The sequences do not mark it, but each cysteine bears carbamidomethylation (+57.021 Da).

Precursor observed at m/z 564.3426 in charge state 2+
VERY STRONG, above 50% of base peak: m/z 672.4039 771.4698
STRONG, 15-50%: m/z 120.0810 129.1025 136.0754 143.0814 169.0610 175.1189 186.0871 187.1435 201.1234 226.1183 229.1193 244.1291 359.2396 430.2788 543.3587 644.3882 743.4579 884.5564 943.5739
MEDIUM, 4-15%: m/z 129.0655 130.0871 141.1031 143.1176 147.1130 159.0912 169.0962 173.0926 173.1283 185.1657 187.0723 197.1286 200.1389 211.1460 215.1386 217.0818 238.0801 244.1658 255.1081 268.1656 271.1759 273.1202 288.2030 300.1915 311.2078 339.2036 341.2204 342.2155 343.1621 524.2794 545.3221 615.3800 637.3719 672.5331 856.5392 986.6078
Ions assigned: y7 at 771.4698, y6 at 672.4039, b3-H2O at 226.1183, y1 at 175.1189, b3 at 244.1291, y5 at 543.3587, internal TL-CO at 187.1435, y8 at 884.5564, y4 at 430.2788, y3 at 359.2396, b2 at 143.0814, internal VE-CO at 201.1234, internal VE at 229.1193, internal TL at 215.1386, b4-H2O at 339.2036, y3-NH3 at 342.2155, internal TL-H2O at 197.1286, y2-NH3 at 271.1759, y2 at 288.2030, internal AT at 173.0926
Putative peptide: AATLVELAALR, 0.99
Calculated mass: 1126.6710 Da; Explained intensity: 53%; Taxon: Cupriavidus metallidurans

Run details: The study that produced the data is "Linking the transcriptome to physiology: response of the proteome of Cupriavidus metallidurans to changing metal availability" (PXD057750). The material is from Cupriavidus metallidurans CH34. Experimental condition: medium: Tris-buffered mineral salt medium with sodium gluconate. The enzyme used for digestion was trypsin. The instrument was Orbitrap Exploris 480, and the fragmentation method was HCD.